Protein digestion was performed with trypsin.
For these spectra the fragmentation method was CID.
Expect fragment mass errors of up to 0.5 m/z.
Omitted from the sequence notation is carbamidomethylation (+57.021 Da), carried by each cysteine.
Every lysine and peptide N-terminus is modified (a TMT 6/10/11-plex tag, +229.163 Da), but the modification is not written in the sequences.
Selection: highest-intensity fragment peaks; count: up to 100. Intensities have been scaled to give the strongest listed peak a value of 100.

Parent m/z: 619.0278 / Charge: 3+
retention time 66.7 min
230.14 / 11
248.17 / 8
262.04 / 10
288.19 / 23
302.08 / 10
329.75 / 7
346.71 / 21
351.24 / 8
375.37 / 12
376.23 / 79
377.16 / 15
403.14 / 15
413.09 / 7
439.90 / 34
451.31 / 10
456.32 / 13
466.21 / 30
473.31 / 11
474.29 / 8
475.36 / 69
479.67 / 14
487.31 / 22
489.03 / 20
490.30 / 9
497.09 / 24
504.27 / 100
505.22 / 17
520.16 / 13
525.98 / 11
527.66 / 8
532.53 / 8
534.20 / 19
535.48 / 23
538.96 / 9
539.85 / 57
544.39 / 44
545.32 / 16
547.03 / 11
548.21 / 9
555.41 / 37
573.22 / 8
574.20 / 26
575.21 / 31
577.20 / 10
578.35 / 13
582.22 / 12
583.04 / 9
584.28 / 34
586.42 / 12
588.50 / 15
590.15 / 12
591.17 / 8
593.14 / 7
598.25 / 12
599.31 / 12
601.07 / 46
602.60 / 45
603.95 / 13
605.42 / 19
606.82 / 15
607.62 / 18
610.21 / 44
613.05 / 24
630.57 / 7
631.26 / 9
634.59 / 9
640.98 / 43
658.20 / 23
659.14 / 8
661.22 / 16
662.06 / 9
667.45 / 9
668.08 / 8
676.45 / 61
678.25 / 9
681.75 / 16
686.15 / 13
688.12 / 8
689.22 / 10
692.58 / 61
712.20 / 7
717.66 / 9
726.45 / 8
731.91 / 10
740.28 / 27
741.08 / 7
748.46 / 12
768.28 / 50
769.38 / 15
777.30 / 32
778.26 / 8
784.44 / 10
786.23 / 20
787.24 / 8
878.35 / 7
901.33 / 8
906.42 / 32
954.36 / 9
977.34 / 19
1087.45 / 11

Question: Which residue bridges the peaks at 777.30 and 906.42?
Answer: The step is 129.12; glutamate (E) has residue mass 129.04 and matches it.

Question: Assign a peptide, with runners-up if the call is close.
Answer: LLVHWAECLQK
Confidence: very strong
Could also be: none close

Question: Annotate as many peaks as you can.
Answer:
376.23  y1
504.27  y2
777.30  y4
906.42  y5
582.22  y7^2+
456.32  b2
555.41  b3
346.71  b4^2+
439.90  b5^2+
475.36  b6^2+
539.85  b7^2+
676.45  b9^2+
740.28  b10^2+
487.31  y2-NH3
573.22  y7-H2O^2+
377.16  y1 isotope
505.22  y2 isotope
778.26  y4 isotope

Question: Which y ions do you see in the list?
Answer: y1, y2, y4, y5 and y7.

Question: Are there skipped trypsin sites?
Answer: Missed sites: 0.

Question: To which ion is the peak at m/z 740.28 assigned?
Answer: For m/z 740.28, the assignment is b10^2+: the first 10 residues (LLVHWAECLQ), charge 2+.

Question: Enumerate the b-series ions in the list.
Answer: b2, b3, b4, b5, b6, b7, b9 and b10.